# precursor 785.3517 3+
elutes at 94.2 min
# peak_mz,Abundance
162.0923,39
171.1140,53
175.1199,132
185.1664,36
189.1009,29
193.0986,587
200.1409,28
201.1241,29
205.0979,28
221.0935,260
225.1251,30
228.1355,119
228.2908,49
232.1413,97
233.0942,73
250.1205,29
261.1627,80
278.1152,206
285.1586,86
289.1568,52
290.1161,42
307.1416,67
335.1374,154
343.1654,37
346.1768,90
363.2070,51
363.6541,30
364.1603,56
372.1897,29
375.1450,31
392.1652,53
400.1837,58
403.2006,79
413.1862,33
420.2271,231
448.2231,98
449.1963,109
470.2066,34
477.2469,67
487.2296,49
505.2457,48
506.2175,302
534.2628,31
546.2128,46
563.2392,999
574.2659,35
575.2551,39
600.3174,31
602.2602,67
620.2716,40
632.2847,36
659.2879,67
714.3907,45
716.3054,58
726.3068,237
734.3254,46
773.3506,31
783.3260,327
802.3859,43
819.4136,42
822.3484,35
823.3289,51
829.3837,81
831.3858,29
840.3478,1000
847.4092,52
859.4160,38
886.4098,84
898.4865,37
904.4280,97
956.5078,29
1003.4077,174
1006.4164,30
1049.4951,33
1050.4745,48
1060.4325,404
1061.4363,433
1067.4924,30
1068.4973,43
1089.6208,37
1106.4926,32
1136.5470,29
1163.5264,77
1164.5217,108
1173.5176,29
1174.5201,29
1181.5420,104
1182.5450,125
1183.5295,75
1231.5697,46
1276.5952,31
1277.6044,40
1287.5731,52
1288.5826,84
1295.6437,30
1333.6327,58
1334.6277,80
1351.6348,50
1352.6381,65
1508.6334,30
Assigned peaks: 171.1140: int. GL | 175.1199: y1 | 193.0986: a2 | 221.0935: b2 | 228.1355: int. GGL | 232.1413: y2 | 250.1205: a3 | 278.1152: b3 | 285.1586: int. GGLG | 307.1416: a4 | 335.1374: b4 | 343.1654: int. GLGD | 363.6541: y7^2+ | 375.1450: y3-NH3 | 392.1652: y8^2+ | 420.2271: a5 | 448.2231: b5 | 449.1963: y4 | 477.2469: a6 | 487.2296: b6-H2O | 505.2457: b6 | 506.2175: y5 | 546.2128: y6-NH3 | 563.2392: y6 | 602.2602: b7-H2O | 620.2716: b7 | 659.2879: b8-H2O | 716.3054: b9-H2O | 726.3068: y7 | 783.3260: y8 | 823.3289: y9-NH3 | 829.3837: b10-H2O | 840.3478: y9 | 847.4092: b10 | 886.4098: b11-H2O | 904.4280: b11 | 1003.4077: y10 | 1060.4325: y11 | 1061.4363: y11 M+1 | 1067.4924: b12 | 1106.4926: b13-H2O | 1163.5264: b14-H2O | 1164.5217: b14-H2O M+1 | 1173.5176: y12 | 1174.5201: y12 M+1 | 1181.5420: b14 | 1182.5450: b14 M+1 | 1276.5952: b15-H2O | 1277.6044: b15-H2O M+1 | 1287.5731: y14 | 1333.6327: b16-H2O | 1334.6277: b16-H2O M+1 | 1351.6348: b16 | 1352.6381: b16 M+1
Candidates, best first:
1) GYGGLGDGGLGYGGLGYGGYGGGC(+57.02)GR (confidence 75%)
Observed mass: 2353.033 Da

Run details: organism=Bombyx mori. The sample: material: whole animal; time: egg, freshly laid (white); stage: egg. The peptides come from proteins digested with trypsin. The fragmentation method was HCD, and the measurements were made on Orbitrap Exploris 480.